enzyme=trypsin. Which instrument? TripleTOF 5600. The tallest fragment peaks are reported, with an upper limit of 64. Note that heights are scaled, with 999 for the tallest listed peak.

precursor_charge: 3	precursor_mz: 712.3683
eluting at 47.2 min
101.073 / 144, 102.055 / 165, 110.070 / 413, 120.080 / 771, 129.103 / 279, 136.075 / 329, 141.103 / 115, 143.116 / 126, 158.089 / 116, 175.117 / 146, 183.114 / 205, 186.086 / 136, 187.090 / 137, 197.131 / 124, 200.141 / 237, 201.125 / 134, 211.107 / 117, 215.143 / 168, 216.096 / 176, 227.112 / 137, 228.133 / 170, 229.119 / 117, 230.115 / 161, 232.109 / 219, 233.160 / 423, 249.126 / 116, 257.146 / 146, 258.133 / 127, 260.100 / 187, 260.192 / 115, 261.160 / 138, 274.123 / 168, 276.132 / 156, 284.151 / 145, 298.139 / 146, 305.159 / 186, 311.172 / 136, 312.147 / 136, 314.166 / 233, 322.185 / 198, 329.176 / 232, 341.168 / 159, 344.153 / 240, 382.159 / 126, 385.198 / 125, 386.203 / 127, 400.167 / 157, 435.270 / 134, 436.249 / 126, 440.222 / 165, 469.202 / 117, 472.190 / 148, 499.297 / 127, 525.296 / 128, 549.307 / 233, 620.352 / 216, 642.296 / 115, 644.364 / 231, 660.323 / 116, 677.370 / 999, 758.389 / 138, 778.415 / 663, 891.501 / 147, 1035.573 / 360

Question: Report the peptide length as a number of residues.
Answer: The peptide has 21 residues.

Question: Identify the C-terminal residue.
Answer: That is arginine (R).

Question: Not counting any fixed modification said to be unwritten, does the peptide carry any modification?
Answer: Yes. To be listed: carbamidomethylation on C6.

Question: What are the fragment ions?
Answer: 175.117 = y1, 322.185 = y2, 435.270 = y3, 549.307 = y4, 620.352 = y5, 677.370 = y6, 778.415 = y7, 891.501 = y8, 1035.573 = y10, 386.203 = b4, 499.297 = b5, 758.389 = b7, 158.089 = y1-NH3, 305.159 = y2-NH3, 642.296 = b6-NH3, 143.116 = a2, 228.133 = internal-IGG, 230.115 = internal-TGA, 344.153 = internal-TGAN, 120.080 = imm F

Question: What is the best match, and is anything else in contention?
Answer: GITNLC(+57.02)VIGGDGSLTGANIFR, probability 0.99

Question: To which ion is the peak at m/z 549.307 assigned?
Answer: m/z 549.307, ion y4, the last 4 residues (NIFR), charge 1+.